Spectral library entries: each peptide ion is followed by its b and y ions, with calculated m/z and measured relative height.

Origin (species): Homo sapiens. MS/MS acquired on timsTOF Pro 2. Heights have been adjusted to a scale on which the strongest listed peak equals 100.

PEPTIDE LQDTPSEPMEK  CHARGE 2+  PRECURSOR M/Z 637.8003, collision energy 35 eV
* 242.150   42 b2
* 276.155   28 y2
* 357.177   18 b3
* 407.196   34 y3
* 458.225   27 b4
* 504.249   67 y4
* 633.291   31 y5
* 720.323   25 y6
* 771.352   5 b7
* 817.376   43 y7
* 918.424   43 y8
* 1033.451   100 y9

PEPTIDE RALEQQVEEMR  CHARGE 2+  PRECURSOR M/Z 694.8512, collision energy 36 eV
* 306.159   100 y2
* 470.272   56 b4
* 598.331   66 b5
* 726.389   31 b6
* 825.458   69 b7
* 919.430   41 y7
* 954.500   59 b8
* 1048.473   34 y8
* 1083.543   69 b9
* 1161.557   11 y9
* 1214.583   14 b10

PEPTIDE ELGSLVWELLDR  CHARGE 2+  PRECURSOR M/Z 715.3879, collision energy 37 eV
* 243.134   62 b2
* 403.230   36 y3
* 516.314   22 y4
* 645.357   16 y5
* 785.419   15 b7
* 831.436   100 y6
* 930.504   22 y7
* 1043.588   12 y8
* 1130.620   18 y9
* 1187.642   19 y10

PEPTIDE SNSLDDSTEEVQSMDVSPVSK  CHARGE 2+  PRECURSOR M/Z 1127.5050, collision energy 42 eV
* 402.198   27 b4
* 430.266   77 y4
* 517.298   100 y5
* 1077.525   14 y10
* 1305.544   14 b12
* 1523.617   49 b14

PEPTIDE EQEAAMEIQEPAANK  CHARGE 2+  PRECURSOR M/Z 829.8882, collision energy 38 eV
* 258.108   29 b2
* 261.156   75 y2
* 387.151   30 b3
* 403.230   43 y4
* 458.188   50 b4
* 500.283   69 y5
* 529.225   100 b5
* 629.325   47 y6
* 660.266   25 b6
* 757.384   42 y7
* 789.308   42 b7
* 870.468   42 y8
* 902.392   35 b8
* 999.511   40 y9
* 1030.451   50 b9
* 1130.551   31 y10
* 1159.494   33 b10
* 1201.588   40 y11
* 1272.625   27 y12
* 1398.621   34 b13
* 1401.668   35 y13

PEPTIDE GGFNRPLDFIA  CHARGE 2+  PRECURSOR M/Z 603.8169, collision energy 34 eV
* 262.119   23 b3
* 532.263   29 b5
* 629.315   18 b6
* 742.399   22 b7
* 831.472   25 y7
* 857.426   100 b8
* 1004.495   30 b9

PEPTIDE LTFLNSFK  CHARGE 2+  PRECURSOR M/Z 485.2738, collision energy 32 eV
* 381.213   91 y3
* 495.256   77 y4
* 589.334   52 b5
* 608.340   30 y5
* 755.409   100 y6
* 856.456   26 y7

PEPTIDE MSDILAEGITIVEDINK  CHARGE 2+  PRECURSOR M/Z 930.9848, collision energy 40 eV
* 334.107   64 b3
* 447.191   52 b4
* 560.275   64 b5
* 618.309   54 y5
* 631.312   100 b6
* 717.378   63 y6
* 760.355   69 b7
* 817.376   58 b8
* 830.462   26 y7
* 931.509   60 y8
* 1031.508   71 b10
* 1044.594   29 y9
* 1101.615   68 y10
* 1230.658   52 y11
* 1301.695   42 y12
* 1414.779   93 y13

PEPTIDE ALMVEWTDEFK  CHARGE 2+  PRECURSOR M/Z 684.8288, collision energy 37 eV
* 185.128   68 b2
* 294.181   28 y2
* 316.169   55 b3
* 415.237   58 b4
* 423.224   23 y3
* 538.251   27 y4
* 544.280   17 b5
* 639.298   59 y5
* 825.378   27 y6
* 954.420   100 y7
* 1053.489   30 y8
* 1184.529   40 y9
* 1297.613   12 y10

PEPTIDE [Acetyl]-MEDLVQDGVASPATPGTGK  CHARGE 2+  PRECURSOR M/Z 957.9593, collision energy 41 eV
* 418.128   51 b3
* 459.256   100 y5
* 531.212   47 b4
* 630.280   46 b5
* 728.394   29 y8
* 815.426   67 y9
* 873.366   35 b7
* 886.463   48 y10
* 930.387   44 b8
* 1042.553   24 y12
* 1100.493   52 b10
* 1187.525   54 b11
* 1285.638   60 y14
* 1456.662   23 b14